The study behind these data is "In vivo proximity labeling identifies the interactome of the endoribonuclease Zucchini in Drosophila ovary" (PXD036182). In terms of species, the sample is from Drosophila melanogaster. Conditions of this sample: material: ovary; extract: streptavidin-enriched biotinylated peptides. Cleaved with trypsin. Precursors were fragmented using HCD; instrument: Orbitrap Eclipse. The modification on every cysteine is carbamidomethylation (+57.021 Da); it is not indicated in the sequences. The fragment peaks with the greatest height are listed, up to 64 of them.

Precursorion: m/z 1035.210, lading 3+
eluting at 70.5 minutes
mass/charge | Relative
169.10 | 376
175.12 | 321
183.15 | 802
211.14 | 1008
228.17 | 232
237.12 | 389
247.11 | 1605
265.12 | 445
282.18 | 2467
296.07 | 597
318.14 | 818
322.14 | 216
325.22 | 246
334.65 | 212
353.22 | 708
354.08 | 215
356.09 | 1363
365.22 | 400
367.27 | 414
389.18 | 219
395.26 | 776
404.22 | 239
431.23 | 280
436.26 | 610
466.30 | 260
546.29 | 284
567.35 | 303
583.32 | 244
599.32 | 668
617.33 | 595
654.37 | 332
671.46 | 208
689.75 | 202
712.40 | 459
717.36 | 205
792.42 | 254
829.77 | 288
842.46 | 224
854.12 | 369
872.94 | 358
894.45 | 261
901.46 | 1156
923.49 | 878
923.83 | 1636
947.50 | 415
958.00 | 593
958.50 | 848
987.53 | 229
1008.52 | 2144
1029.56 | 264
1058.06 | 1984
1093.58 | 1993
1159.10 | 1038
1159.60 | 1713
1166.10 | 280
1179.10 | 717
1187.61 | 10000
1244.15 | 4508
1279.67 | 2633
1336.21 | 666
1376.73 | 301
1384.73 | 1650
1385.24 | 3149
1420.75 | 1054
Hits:
- YTAPLAIGMAVTLGHLGTIRYTGASMNPAR (fairly high)
Theoretical neutral mass: 3102.6107 Da; Intensity explained: 82%; Protein match: MIP17260p (Prip, D3DMU9); Species: Drosophila melanogaster; Order taken from the database: Y1-T2, H15-A29
Annotation: 169.10: internal AP; 175.12: y1; 183.15: internal PL-CO; 211.14: internal PL; 237.12: a2; 247.11: b2-H2O; 265.12: b2; 282.18: internal APL; 318.14: b3-H2O; 353.22: internal APLA; 395.26: internal PLAI; 546.29: b5; 583.32: internal PLAIGM; 599.32: b6-H2O; 617.33: b6; 712.40: b7-H2O; 872.94: y16++; 901.46: y17++; 923.49: y27+++; 923.83: y27+++ isotope; 958.00: y18++; 958.50: y18++ isotope; 1008.52: y19++; 1058.06: y20++; 1093.58: y21++; 1159.10: y22++; 1159.60: y22++ isotope; 1179.10: y23-NH3++; 1187.61: y23++; 1244.15: y24++; 1279.67: y25++; 1336.21: y26++; 1384.73: y27++; 1385.24: y27++ isotope